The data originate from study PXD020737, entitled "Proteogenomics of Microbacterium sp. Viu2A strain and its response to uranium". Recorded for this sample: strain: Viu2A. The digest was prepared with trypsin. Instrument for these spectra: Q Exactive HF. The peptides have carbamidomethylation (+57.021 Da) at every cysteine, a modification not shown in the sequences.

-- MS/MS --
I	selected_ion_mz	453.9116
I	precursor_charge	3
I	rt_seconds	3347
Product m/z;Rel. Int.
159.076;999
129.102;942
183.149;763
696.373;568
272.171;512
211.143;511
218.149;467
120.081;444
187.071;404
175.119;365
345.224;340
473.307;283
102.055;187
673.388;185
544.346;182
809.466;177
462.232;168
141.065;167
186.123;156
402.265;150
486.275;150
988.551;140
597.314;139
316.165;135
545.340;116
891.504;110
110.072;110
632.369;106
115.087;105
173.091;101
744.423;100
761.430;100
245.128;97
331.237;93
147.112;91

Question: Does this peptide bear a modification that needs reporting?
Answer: None to report.

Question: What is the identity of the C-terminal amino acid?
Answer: Lysine [K].

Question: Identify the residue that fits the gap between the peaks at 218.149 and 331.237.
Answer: A gap of 113.088 fits leucine or isoleucine (L/I), residue mass 113.084.

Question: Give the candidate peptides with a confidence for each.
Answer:
1) DAGKPFAEAAAIAK (fairly confident, 90%)

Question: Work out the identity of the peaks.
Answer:
imm. E	102.055
imm. F	120.081
y1-H2O	129.102
y1	147.112
a2	159.076
b2	187.071
y2	218.149
int PFA	316.165
y3	331.237
y4	402.265
y5	473.307
y6	544.346
y7	673.388
y8	744.423
y9	891.504
y10	988.551

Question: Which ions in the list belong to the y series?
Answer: y1, y2, y3, y4, y5, y6, y7, y8, y9 and y10.